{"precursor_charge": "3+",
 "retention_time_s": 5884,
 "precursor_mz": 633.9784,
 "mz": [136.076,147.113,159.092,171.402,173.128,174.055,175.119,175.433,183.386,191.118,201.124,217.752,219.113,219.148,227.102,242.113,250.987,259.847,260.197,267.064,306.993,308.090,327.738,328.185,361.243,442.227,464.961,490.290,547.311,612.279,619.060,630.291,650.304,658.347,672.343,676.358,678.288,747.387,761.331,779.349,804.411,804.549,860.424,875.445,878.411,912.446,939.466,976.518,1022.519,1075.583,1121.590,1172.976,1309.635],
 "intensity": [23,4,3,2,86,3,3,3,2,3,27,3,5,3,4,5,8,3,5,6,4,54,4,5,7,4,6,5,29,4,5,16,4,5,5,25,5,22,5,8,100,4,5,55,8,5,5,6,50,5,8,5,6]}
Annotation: y1 at 147.113 | y2 at 260.197 | y3 at 361.243 | y4 at 490.290 | y5 at 547.311 | y6 at 676.358 | y7 at 747.387 | y8 at 804.411 | y9 at 875.445 | y10 at 1022.519 | y11 at 1121.590 | y13 at 1309.635 | b2 at 201.124 | b8 at 779.349 | b9 at 878.411 | y6-18 at 658.347 | b5-18 at 442.227 | b7-18 at 630.291 | b8-18 at 761.331 | a2 at 173.128 | int(FA-28) at 191.118 | int(FA) at 219.113
Proposed sequence: SISTAMGMVFAGAEGETLK, 99%
Monoisotopic mass: 1898.9118 Da; Backbone bonds with an ion: 13 of 18; Precursor neutral mass: 1898.913 Da; Termini: one end was not made by the enzyme

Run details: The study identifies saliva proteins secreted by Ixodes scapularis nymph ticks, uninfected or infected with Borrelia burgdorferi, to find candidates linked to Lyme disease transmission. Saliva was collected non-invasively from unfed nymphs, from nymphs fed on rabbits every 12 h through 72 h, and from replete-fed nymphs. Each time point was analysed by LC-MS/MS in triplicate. Conditions of this sample: organism: Ixodes scapularis; material: saliva. Cleaved with trypsin. What were the spectra measured on? Q Exactive.